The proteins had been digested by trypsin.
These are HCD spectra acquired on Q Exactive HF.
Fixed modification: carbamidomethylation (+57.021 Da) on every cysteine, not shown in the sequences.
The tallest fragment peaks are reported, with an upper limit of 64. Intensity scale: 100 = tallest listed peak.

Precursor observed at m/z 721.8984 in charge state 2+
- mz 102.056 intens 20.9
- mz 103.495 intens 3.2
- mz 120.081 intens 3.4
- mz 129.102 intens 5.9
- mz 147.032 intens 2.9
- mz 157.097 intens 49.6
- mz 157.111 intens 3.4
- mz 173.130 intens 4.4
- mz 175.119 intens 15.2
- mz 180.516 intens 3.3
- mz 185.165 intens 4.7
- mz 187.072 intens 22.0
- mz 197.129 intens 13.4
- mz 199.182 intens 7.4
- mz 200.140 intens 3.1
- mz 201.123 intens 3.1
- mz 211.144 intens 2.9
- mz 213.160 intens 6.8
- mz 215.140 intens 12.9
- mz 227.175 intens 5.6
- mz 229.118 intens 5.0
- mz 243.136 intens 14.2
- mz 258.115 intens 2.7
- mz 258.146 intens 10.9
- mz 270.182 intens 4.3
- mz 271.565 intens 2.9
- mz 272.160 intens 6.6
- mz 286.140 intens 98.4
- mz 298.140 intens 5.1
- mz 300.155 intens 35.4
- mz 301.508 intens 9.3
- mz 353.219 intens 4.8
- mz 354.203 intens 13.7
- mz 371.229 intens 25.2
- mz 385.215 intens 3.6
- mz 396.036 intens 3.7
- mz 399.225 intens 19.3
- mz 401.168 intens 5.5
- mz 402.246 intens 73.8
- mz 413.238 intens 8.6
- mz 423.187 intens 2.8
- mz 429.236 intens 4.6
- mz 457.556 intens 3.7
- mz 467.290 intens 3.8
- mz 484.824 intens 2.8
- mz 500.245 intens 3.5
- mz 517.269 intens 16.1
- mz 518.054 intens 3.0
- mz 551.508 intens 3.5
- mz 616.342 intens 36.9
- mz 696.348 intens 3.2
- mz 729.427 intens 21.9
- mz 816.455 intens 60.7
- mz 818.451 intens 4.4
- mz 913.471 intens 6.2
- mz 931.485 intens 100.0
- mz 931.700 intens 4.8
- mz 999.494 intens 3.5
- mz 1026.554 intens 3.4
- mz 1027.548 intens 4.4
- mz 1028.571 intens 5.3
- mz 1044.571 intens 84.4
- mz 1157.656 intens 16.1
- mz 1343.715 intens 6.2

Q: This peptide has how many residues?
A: It contains 14 residues.

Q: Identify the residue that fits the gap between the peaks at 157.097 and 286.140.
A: The spacing comes out at 129.043. That corresponds to glutamate (E), residue mass 129.043.

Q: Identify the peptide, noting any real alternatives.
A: VGEILDSIVDGGLR - 99%

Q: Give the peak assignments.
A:
m/z 175.119: y1
m/z 402.246: y4
m/z 517.269: y5
m/z 616.342: y6
m/z 729.427: y7
m/z 816.455: y8
m/z 931.485: y9
m/z 1044.571: y10
m/z 1157.656: y11
m/z 1343.715: y13
m/z 157.097: b2
m/z 286.140: b3
m/z 399.225: b4
m/z 385.215: y4-NH3
m/z 500.245: y5-NH3
m/z 913.471: y9-H2O
m/z 1026.554: y10-H2O
m/z 1027.548: y10-NH3
m/z 129.102: a2
m/z 258.146: a3
m/z 371.229: a4
m/z 173.130: internal-SI-CO
m/z 185.165: internal-IV-CO
m/z 187.072: internal-GE
m/z 199.182: internal-IL-CO
m/z 201.123: internal-SI
m/z 213.160: internal-IV
m/z 215.140: internal-EI-CO
m/z 227.175: internal-IL
m/z 229.118: internal-LD
m/z 243.136: internal-EI
m/z 300.155: internal-GEI
m/z 413.238: internal-GEIL
m/z 429.236: internal-ILDS
m/z 102.056: imm. E

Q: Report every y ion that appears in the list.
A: y1, y4, y5, y6, y7, y8, y9, y10, y11 and y13.

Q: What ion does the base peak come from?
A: The peak at m/z 931.485 is assigned to y9, which represents the last 9 residues (DSIVDGGLR), charge 1+.

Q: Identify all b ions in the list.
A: b2, b3 and b4.